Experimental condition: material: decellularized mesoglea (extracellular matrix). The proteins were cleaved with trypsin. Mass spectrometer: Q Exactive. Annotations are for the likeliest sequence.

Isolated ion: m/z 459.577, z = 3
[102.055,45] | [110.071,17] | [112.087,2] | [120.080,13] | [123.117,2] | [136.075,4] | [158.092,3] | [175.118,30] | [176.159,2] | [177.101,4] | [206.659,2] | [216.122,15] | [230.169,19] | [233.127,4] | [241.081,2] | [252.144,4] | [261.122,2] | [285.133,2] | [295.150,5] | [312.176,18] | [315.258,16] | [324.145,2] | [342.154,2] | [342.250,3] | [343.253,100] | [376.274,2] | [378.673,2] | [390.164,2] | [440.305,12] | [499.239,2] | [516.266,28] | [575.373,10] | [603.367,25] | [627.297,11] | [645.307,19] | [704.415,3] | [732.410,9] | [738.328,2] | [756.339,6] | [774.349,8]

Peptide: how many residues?
It has 9 residues.

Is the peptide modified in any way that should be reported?
Yes, report a TMT 6/10/11-plex tag on the N-terminus.

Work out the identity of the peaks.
{"y1 +R": 175.118, "y2 +H": 312.176, "y4 +GF": 516.266, "y5 +E": 645.307, "y6 +E": 774.349, "b1 +(tmt)-I": 343.253, "b2 +P": 440.305, "b3 +Y": 603.367, "b4 +E": 732.410, "y1-NH3": 158.092, "y2-NH3": 295.150, "y4-NH3": 499.239, "y5-H2O": 627.297, "y6-H2O": 756.339, "y6-H2O++": 378.673, "a1": 315.258, "a3": 575.373, "a4": 704.415, "int(PY-CO)": 233.127, "int(PY)": 261.122, "int(FH)": 285.133, "int(GFH)": 342.154, "int(PYE)": 390.164, "immonium E": 102.055, "immonium H": 110.071, "immonium R-NH3": 112.087, "immonium F": 120.080, "immonium Y": 136.075, "tag ion": 230.169}

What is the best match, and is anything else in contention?
(tmt)-IPYEEGFHR, probability 99%

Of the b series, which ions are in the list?
b1, b2, b3 and b4.

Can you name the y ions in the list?
y1, y2, y4, y5 and y6.

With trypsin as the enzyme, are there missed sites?
Zero missed sites.